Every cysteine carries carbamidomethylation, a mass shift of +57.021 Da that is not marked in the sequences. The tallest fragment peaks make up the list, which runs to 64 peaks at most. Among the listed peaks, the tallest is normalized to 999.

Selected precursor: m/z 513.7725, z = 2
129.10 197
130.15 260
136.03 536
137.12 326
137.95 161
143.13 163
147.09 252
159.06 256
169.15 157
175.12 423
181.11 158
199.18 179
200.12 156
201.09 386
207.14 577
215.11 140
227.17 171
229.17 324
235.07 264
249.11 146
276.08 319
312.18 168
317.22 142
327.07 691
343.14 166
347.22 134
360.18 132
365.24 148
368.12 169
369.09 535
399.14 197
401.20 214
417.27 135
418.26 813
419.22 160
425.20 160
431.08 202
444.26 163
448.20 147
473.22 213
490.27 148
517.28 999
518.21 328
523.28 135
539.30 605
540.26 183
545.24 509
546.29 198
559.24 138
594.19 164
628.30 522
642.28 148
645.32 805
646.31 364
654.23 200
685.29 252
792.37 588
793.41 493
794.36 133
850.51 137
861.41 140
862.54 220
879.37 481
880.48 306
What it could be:
1. FSFQVTAAR [99%]
PTMs: none | Chemical formula: C47H71N13O13 | Measured neutral mass: 1025.530 Da
What each peak is: 175.12 = y1; 317.22 = y3; 418.26 = y4; 517.28 = y5; 645.32 = y6; 792.37 = y7; 879.37 = y8; 235.07 = b2; 401.20 = y4-NH3; 861.41 = y8-H2O; 207.14 = a2; 419.22 = y4 iso1; 518.21 = y5 iso1; 646.31 = y6 iso1; 880.48 = y8 iso1

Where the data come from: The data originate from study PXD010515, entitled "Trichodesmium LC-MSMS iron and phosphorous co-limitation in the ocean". Derived from Trichodesmium erythraeum IMS101. The sample: strain: IMS101. The enzyme used for digestion was trypsin. For these measurements the instrument was Orbitrap Fusion. Fragment masses are of low resolution, good to about 0.5 m/z.